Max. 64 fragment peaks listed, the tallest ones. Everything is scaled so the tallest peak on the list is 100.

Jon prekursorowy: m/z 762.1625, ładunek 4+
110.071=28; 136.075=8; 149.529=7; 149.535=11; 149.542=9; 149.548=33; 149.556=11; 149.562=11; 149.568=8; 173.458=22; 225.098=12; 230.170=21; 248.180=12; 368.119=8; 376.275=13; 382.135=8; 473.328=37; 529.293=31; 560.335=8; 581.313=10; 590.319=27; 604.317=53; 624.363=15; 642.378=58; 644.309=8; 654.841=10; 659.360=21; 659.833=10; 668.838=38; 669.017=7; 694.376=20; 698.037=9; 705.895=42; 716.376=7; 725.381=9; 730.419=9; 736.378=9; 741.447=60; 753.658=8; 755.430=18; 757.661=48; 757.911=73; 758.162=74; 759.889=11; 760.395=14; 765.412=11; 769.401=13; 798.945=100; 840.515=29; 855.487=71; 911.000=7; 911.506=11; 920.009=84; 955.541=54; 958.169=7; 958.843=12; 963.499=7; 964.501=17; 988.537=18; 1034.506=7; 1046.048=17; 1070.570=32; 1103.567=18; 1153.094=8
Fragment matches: 376.275 [y_1+], 473.328 [y_2+], 560.335 [y_5++], 624.363 [y_6++], 705.895 [y_7++], 755.430 [y_8++], 798.945 [y_9++], 855.487 [y_10++], 920.009 [y_11++], 988.537 [y_12++], 659.360 [y_12+++], 1046.048 [y_13++], 1103.567 [y_14++], 1153.094 [y_15++], 529.293 [b_3+], 642.378 [b_4+], 741.447 [b_5+], 840.515 [b_6+], 955.541 [b_7+], 1070.570 [b_8+], 604.317 [b_9++], 668.838 [b_10++], 725.381 [b_11++], 911.000 [y_11-H2O++], 659.833 [b_10-H2O++], 716.376 [b_11-H2O++], 759.889 [b_12-H2O++], 757.661 [p-H2O++++], 757.911 [p-NH3++++], 368.119 [internal DN(deam)H], 382.135 [internal N(deam)HE], 110.071 [imm(H)], 136.075 [imm(Y)], 230.170 [whole tag], 758.162 [p-NH3++++ iso1], 760.395 [b_12-H2O++ iso1], 911.506 [y_11-H2O++ iso1]
Candidate peptides:
1. (tmt)-NGQLVVDN(deam)HEISVYQC(cam)K(tmt)EPK(tmt), almost certain, 99%
Calculated monoisotopic mass: 3044.6210 Da; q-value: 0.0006; Protein match: Glyceraldehyde-3-phosphate dehydrogenase, testis-specific (GAPDHS, O14556); Residues the ladder does not order: N1-Q3, C16-E18

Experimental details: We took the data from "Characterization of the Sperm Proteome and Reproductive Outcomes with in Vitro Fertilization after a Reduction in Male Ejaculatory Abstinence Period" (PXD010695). Origin (species): Homo sapiens. Recorded for this sample: material: sperm from semen; clinical group: normal. The proteins had been digested by trypsin. Spectra were acquired by HCD fragmentation; the instrument was Orbitrap Fusion.